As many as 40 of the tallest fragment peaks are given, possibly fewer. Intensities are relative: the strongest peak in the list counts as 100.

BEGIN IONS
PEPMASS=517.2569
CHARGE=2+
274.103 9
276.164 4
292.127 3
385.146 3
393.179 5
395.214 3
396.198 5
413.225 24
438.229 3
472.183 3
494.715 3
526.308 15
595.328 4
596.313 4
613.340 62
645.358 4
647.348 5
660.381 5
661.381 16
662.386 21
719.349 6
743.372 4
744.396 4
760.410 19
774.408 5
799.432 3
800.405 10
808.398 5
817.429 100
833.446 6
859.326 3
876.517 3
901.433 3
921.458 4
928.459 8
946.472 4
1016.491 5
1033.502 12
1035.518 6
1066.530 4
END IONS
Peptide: SEGFSIHTR - confident, 99%
Elemental formula: C44H68N14O15
Backbone bonds with an ion: 7 of 8
Protein match: Proteasome subunit beta type-1 (Psmb1, O09061)
Species: Mus musculus
Neutral mass: 1032.499 Da
Stretches of unproven order: T8-R9
What each peak is: 276.16 y2, 413.23 y3, 526.31 y4, 613.34 y5, 760.41 y6, 817.43 y7, 946.47 y8, 274.10 b3, 395.21 y3-H2O, 396.20 y3-NH3, 595.33 y5-H2O, 596.31 y5-NH3, 800.41 y7-NH3, 928.46 y8-H2O, 1033.50 precursor, 292.13 internal GFS

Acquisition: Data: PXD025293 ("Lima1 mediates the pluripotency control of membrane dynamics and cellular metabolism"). The biological source of the sample is Mus musculus. Protein cleavage by trypsin. The instrument in this experiment was timsTOF Pro. Peaks come from MaxQuant's processed lists, in which most multiply charged fragments are given as 1+.